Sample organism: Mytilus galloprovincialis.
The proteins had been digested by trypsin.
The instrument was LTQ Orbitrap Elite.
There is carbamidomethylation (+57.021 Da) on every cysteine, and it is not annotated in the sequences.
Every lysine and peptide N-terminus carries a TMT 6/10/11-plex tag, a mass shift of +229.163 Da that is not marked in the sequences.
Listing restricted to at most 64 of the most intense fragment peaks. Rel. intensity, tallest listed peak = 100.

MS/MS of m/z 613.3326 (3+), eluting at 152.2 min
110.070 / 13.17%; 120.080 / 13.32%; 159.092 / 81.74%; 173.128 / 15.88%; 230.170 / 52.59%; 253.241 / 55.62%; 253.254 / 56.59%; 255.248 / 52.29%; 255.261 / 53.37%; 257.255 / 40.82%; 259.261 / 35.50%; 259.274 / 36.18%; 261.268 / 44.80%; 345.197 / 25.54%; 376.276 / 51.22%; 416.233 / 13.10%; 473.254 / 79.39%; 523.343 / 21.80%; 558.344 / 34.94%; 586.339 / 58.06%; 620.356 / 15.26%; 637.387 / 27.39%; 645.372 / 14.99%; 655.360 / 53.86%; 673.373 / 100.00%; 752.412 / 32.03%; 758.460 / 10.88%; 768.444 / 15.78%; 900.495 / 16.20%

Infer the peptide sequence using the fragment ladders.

Since the precursor at m/z 613.3326 has charge 3+, its neutral mass is 1836.976 Da.

y ladder as read from the C-terminus, with water plus a proton (19.018) as the base:
y1 376.276: +357.258 = K(+229.16)
y2 523.343: +147.067 = F
y3 637.387: +114.044 = N
y4 752.412: +115.025 = D
Gap from the last y ion to MH+: 1085.57 = a gap, not read here

Reading from the N-terminal end, the b series starts at a proton (1.007):
b1 345.197: +344.190 = D with the terminal +229.16
b2 416.233: +71.036 = A
b3 473.254: +57.021 = G
b4 586.339: +113.085 = L/I
b5 673.373: +87.034 = S
b7 900.495: +227.122 = possibly A + R, or L/I + N, or Q + V (order not shown)

b 900.495 plus y 752.412 differs from the neutral mass plus two protons by 186.08 = W

Result: DAGLS<227.122>WDNFK, incomplete where a mass is shown. Read L as L or I.

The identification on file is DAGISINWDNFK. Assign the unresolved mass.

IN weighs 227.127, for the gap of 227.122.
Peptide mass: 1836.978 Da (calculated).

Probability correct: 99%
Annotated peaks: 376.276 y_1; 523.343 y_2; 637.387 y_3; 752.412 y_4; 345.197 b_1; 416.233 b_2; 473.254 b_3; 586.339 b_4; 673.373 b_5; 900.495 b_7; 620.356 y_3-NH3; 655.360 b_5-H2O; 768.444 b_6-H2O; 558.344 a_4; 645.372 a_5; 120.080 F immonium; 159.092 W immonium; 230.170 intact tag